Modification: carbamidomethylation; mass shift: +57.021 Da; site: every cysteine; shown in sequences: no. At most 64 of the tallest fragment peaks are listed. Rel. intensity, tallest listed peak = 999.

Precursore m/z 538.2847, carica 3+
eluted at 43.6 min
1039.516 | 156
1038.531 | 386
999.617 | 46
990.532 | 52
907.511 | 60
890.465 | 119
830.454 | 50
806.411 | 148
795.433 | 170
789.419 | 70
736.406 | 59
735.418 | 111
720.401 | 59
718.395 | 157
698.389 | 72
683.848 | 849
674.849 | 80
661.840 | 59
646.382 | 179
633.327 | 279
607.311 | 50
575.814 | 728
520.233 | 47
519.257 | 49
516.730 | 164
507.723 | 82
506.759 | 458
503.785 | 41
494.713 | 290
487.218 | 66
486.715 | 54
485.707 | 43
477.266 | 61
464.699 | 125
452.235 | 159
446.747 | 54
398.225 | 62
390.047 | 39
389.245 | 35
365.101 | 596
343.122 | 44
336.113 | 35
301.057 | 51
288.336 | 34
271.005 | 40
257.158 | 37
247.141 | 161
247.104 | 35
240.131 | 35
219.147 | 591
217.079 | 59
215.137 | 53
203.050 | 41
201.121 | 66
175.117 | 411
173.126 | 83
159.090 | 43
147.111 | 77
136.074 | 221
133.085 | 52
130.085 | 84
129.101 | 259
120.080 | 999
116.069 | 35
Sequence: FVTDGSVTASGFRLR, probability 99%
Calculated monoisotopic mass: 1611.8369 Da; Error: -2.9 ppm; Share of listed intensity explained: 50%; Protein's organism: Homo sapiens; Neutral mass: 1611.832 Da
Interpreted peaks:
- 120.08: immonium F
- 173.13: int. VT-28
- 175.12: y1
- 201.12: int. VT
- 217.08: int. TD
- 219.15: a2
- 247.14: b2
- 503.79: y9^2
- 520.23: b5
- 575.81: y11^2
- 633.33: y12^2
- 674.85: y13-18^2
- 683.85: y13^2
- 718.40: y6-17
- 735.42: y6
- 789.42: y7-17
- 890.47: y8-17
- 907.51: y8

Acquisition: Source species: Homo sapiens. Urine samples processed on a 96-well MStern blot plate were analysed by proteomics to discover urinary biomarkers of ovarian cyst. Sample details: material: urine; method: MStern blot, Q Exactive, 75 min gradient, DDA. Cleavage enzyme: trypsin. The data were collected using HCD fragmentation.